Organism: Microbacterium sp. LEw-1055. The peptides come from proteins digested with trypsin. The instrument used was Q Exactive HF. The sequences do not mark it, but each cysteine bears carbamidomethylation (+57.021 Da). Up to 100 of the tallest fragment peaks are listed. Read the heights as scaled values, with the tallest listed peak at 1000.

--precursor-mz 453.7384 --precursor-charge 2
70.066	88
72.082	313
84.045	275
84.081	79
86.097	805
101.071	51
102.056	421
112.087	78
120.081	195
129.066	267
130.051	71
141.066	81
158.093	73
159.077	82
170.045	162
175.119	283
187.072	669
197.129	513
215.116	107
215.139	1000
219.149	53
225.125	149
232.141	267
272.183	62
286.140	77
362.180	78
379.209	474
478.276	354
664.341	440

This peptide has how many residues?
8 residues in total.

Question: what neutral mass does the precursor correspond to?
From (m/z − 1.00728) × 2 we get 905.462 Da.

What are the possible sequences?
1. EIGEVFGR	almost certain

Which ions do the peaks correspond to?
imm. V at 72.082 | imm. E-H2O at 84.045 | imm. L/I at 86.097 | a1 at 102.056 | imm. R-NH3 at 112.087 | imm. F at 120.081 | y1-NH3 at 158.093 | internal GE-CO at 159.077 | y1 at 175.119 | internal GE at 187.072 | y2-NH3 at 215.116 | a2 at 215.139 | b2-H2O at 225.125 | y2 at 232.141 | internal GEV at 286.140 | y3-NH3 at 362.180 | y3 at 379.209 | y4 at 478.276 | y6 at 664.341

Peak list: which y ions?
y1, y2, y3, y4 and y6.

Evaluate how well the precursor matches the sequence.
The calculated m/z is 453.7376, so the error is +1.7 ppm.

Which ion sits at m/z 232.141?
m/z 232.141 is y2: the last 2 residues (GR), charge 1+.